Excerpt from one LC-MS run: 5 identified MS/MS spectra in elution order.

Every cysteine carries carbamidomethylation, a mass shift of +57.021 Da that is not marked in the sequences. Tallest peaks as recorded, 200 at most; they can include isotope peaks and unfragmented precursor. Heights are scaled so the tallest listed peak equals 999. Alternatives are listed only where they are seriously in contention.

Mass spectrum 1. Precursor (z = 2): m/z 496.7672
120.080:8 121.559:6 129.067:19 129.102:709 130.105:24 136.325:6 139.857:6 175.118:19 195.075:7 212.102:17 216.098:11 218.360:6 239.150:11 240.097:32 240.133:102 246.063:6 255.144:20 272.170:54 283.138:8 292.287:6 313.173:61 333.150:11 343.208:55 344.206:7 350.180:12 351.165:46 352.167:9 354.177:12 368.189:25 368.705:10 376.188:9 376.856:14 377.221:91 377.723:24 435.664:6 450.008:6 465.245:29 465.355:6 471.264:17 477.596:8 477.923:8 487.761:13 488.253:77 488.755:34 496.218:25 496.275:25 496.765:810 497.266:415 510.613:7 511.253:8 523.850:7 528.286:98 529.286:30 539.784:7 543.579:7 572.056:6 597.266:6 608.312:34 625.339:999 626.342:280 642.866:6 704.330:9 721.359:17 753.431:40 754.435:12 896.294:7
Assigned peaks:
* 175.118 = y1 +R
* 272.170 = y2 +P
* 343.208 = y3 +A
* 471.264 = y4 +Q
* 528.286 = y5 +G
* 625.339 = y6 +P
* 313.173 = y6²⁺
* 753.431 = y7 +K
* 377.221 = y7²⁺
* 240.097 = b2 +[Gln->pyro-Glu]-QQ
* 368.189 = b3 +K
* 465.245 = b4 +P
* 721.359 = b7 +GQA
* 255.144 = y2-NH3
* 608.312 = y6-NH3
* 368.705 = y7-NH3²⁺
* 350.180 = b3-H2O
* 351.165 = b3-NH3
* 704.330 = b7-NH3
* 212.102 = a2
* 487.761 = precursor-H2O²⁺
* 488.253 = precursor-NH3²⁺
* 496.765 = precursor²⁺
* 283.138 = internal PGQ
* 354.177 = internal PGQA
* 352.167 = b3-NH3 isotope
* 377.723 = y7²⁺ isotope
* 488.755 = precursor-NH3²⁺ isotope
* 497.266 = precursor²⁺ isotope
* 529.286 = y5 isotope
* 626.342 = y6 isotope
* 754.435 = y7 isotope
Peptide candidates:
  [Gln->pyro-Glu]-QQKPGQAPR: 99%
Modified residues: cyclisation to pyroglutamate on the N-terminus

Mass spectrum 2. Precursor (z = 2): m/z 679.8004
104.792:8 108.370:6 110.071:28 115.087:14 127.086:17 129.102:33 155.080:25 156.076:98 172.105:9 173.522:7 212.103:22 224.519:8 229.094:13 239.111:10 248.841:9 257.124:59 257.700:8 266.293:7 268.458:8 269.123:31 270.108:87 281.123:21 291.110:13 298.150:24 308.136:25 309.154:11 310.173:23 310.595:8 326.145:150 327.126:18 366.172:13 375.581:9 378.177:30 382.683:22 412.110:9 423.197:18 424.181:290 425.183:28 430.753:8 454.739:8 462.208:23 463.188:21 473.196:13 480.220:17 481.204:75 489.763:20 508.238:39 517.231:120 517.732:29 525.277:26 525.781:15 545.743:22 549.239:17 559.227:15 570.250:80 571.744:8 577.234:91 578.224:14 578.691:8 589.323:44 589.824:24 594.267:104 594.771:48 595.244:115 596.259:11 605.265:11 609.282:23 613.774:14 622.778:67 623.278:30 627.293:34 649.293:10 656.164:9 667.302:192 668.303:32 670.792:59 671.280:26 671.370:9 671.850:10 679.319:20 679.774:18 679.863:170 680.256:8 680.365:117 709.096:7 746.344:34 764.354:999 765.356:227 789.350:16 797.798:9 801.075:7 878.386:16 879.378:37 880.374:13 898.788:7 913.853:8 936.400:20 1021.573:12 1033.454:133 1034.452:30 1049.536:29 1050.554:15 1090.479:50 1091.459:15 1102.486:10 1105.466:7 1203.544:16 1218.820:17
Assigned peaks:
* 156.076 = y1 +H
* 257.124 = y2 +T
* 473.196 = y4 +SE
* 570.250 = y5 +P
* 667.302 = y6 +P
* 764.354 = y7 +P
* 382.683 = y7²⁺
* 879.378 = y8 +D
* 936.400 = y9 +G
* 1033.454 = y10 +P
* 517.231 = y10²⁺
* 1090.479 = y11 +G
* 545.743 = y11²⁺
* 594.267 = y12²⁺ +P
* 622.778 = y13²⁺ +G
* 269.123 = b4
* 326.145 = b5 +G
* 423.197 = b6 +P
* 480.220 = b7 +G
* 595.244 = b8 +D
* 789.350 = b10 +PP
* 1102.486 = b13 +PSE
* 239.111 = y2-H2O
* 649.293 = y6-H2O
* 746.344 = y7-H2O
* 613.774 = y13-H2O²⁺
* 308.136 = b5-H2O
* 462.208 = b7-H2O
* 577.234 = b8-H2O
* 298.150 = a5
* 670.792 = precursor-H2O²⁺
* 671.280 = precursor-NH3²⁺
* 127.086 = internal GP-CO
* 155.080 = internal GP
* 212.103 = internal GGP
* 270.108 = internal PGD
* 309.154 = internal GPGP
* 327.126 = internal GPGD
* 424.181 = internal PGPGD
* 508.238 = internal PPPSE
* 609.282 = internal PPPSET
* 110.071 = H immonium
* 425.183 = internal PGPGD isotope
* 517.732 = y10²⁺ isotope
* 594.771 = y12²⁺ isotope
* 623.278 = y13²⁺ isotope
* 668.303 = y6 isotope
* 765.356 = y7 isotope
* 880.374 = y8 isotope
* 1034.452 = y10 isotope
Peptide candidates:
  GGGPGPGDPPPSETH: 99%
Modified residues: none; Organism: Homo sapiens

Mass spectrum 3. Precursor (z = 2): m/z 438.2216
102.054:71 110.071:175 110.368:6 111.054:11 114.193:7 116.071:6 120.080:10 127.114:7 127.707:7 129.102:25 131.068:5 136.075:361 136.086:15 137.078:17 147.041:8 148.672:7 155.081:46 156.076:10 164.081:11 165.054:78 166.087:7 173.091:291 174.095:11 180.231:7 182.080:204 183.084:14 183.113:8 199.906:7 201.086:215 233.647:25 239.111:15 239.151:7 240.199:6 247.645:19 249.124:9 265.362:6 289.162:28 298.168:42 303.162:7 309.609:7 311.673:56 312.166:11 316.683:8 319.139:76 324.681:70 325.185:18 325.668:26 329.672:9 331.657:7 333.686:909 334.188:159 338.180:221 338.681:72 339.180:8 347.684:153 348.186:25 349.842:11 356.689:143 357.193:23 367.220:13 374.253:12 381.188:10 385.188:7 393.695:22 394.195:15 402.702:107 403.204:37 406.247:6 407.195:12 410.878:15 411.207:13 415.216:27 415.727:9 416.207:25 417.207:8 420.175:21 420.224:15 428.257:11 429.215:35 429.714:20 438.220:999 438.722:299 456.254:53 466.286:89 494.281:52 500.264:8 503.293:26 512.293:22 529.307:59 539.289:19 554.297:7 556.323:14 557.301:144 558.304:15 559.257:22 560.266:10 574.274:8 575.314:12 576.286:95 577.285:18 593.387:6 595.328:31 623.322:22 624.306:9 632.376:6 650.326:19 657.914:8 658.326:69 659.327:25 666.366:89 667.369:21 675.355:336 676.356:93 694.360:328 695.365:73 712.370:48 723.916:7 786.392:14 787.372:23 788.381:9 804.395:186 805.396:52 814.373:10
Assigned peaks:
* 182.080 = y1 +Y
* 319.139 = y2 +H
* 576.286 = y4 +RT
* 675.355 = y5 +V
* 338.180 = y5²⁺
* 804.395 = y6 +E
* 402.702 = y6²⁺
* 201.086 = b2 +AE
* 456.254 = b4 +VR
* 557.301 = b5 +T
* 694.360 = b6 +H
* 347.684 = b6²⁺
* 559.257 = y4-NH3
* 658.326 = y5-NH3
* 786.392 = y6-H2O
* 787.372 = y6-NH3
* 393.695 = y6-H2O²⁺
* 539.289 = b5-H2O
* 173.091 = a2
* 428.257 = a4
* 529.307 = a5
* 666.366 = a6
* 429.215 = precursor-H2O²⁺
* 438.220 = precursor²⁺
* 239.111 = internal TH
* 494.281 = internal VRTH
* 102.054 = E immonium
* 110.071 = H immonium
* 136.075 = Y immonium
* 137.078 = Y immonium isotope
* 174.095 = a2 isotope
* 183.084 = y1 isotope
* 338.681 = y5²⁺ isotope
* 339.180 = y5²⁺ 2nd isotope
* 348.186 = b6²⁺ isotope
* 394.195 = y6-H2O²⁺ isotope
* 403.204 = y6²⁺ isotope
* 429.714 = precursor-H2O²⁺ isotope
* 438.722 = precursor²⁺ isotope
* 558.304 = b5 isotope
* 577.285 = y4 isotope
* 659.327 = y5-NH3 isotope
* 667.369 = a6 isotope
* 676.356 = y5 isotope
* 695.365 = b6 isotope
* 788.381 = y6-NH3 isotope
* 805.396 = y6 isotope
Peptide candidates:
  AEVRTHY: 99%
Modified residues: none

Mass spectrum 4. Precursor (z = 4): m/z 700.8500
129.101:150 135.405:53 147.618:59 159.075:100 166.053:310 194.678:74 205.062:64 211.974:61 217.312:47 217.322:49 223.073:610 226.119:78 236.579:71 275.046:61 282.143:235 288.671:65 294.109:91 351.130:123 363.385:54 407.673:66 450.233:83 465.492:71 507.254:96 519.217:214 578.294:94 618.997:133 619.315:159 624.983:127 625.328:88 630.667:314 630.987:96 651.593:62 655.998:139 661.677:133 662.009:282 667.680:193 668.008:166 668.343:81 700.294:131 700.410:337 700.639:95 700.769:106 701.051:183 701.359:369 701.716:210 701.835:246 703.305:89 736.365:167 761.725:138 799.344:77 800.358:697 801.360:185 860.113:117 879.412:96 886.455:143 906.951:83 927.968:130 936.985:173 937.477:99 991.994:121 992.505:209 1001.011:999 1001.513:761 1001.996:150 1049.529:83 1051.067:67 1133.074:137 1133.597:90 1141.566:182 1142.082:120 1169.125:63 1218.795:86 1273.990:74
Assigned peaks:
* 166.053 = y1 +M[Oxidation]
* 223.073 = y2 +G
* 294.109 = y3 +A
* 351.130 = y4 +G
* 519.217 = y6 +PA
* 703.305 = y8 +PS
* 800.358 = y9 +P
* 886.455 = b17²⁺
* 936.985 = b18²⁺ +T
* 624.983 = b18³⁺
* 1001.011 = b19²⁺ +Q
* 667.680 = b19³⁺
* 1049.529 = b20²⁺ +P
* 1141.566 = b22²⁺ +PS
* 860.113 = b26³⁺
* 159.075 = y2-CH4SO
* 205.062 = y2-H2O
* 927.968 = b18-H2O²⁺
* 991.994 = b19-H2O²⁺
* 992.505 = b19-NH3²⁺
* 1133.074 = b22-NH3²⁺
* 226.119 = internal QP
* 282.143 = internal PPS
* 450.233 = internal PPSPA
* 507.254 = internal PPSPAG
* 668.008 = b19³⁺ isotope
* 668.343 = b19³⁺ 2nd isotope
* 801.360 = y9 isotope
* 1001.513 = b19²⁺ isotope
Peptide candidates:
  STKEKAGPKGSKVSEEQTQPPSPAGAGM[Oxidation]: 90%
Modified residues: oxidation on M28; Organism: Homo sapiens

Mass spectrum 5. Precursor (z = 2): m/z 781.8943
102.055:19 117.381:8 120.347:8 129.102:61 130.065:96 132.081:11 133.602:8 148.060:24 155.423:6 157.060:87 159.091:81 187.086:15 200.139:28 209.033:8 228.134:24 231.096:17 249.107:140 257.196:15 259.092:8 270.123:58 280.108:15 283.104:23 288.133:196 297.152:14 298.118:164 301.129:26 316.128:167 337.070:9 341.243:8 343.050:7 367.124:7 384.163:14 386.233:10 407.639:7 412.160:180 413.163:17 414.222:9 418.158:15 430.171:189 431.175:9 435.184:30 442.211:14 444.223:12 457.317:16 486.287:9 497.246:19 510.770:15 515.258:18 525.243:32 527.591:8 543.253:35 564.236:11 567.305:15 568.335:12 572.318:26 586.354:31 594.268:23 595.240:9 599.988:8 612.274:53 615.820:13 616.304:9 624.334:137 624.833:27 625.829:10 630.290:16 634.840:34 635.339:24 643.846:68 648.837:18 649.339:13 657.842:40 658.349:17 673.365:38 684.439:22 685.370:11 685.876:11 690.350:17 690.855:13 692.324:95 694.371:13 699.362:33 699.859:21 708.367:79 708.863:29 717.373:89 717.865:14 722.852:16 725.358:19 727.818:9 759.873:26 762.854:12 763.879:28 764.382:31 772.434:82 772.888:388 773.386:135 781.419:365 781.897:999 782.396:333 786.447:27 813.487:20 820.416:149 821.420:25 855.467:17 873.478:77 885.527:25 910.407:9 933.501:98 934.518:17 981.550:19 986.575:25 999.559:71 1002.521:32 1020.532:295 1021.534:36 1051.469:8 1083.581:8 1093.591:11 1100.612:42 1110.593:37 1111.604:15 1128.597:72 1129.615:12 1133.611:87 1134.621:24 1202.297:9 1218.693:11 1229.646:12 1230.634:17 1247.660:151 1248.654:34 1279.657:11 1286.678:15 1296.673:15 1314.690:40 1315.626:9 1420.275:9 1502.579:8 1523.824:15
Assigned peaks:
* 148.060 = y1 +E
* 249.107 = y2 +T
* 435.184 = y3 +W
* 692.324 = y5 +KE
* 820.416 = y6 +K
* 933.501 = y7 +I
* 1020.532 = y8 +S
* 510.770 = y8²⁺
* 1133.611 = y9 +L
* 1247.660 = y10 +N
* 624.334 = y10²⁺
* 717.373 = y11²⁺ +W
* 316.128 = b2 +EW
* 430.171 = b3 +N
* 543.253 = b4 +L
* 630.290 = b5 +S
* 999.559 = b8 +IKK
* 1128.597 = b9 +E
* 1314.690 = b10 +W
* 657.842 = b10²⁺
* 708.367 = b11²⁺ +T
* 231.096 = y2-H2O
* 1002.521 = y8-H2O
* 1229.646 = y10-H2O
* 1230.634 = y10-NH3
* 615.820 = y10-NH3²⁺
* 298.118 = b2-H2O
* 412.160 = b3-H2O
* 525.243 = b4-H2O
* 612.274 = b5-H2O
* 725.358 = b6-H2O
* 981.550 = b8-H2O
* 1110.593 = b9-H2O
* 1296.673 = b10-H2O
* 648.837 = b10-H2O²⁺
* 699.362 = b11-H2O²⁺
* 102.055 = a1
* 288.133 = a2
* 515.258 = a4
* 1100.612 = a9
* 1286.678 = a10
* 772.888 = precursor-H2O²⁺
* 781.897 = precursor²⁺
* 200.139 = internal NL-CO
* 228.134 = internal NL
* 257.196 = internal KK
* 301.129 = internal WN
* 444.223 = internal KEW
* 572.318 = internal KKEW
* 159.091 = W immonium
* 413.163 = b3-H2O isotope
* 431.175 = b3 isotope
* 624.833 = y10²⁺ isotope
* 649.339 = b10-H2O²⁺ isotope
* 658.349 = b10²⁺ isotope
* 699.859 = b11-H2O²⁺ isotope
* 708.863 = b11²⁺ isotope
* 773.386 = precursor-H2O²⁺ isotope
* 782.396 = precursor²⁺ isotope
* 821.420 = y6 isotope
* 1021.534 = y8 isotope
* 1111.604 = b9-H2O isotope
* 1134.621 = y9 isotope
* 1248.654 = y10 isotope
Peptide candidates:
  EWNLSIKKEWTE: 99%
Modified residues: none; Organism: Homo sapiens

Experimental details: This one is from Homo sapiens. Spectra were acquired by HCD fragmentation.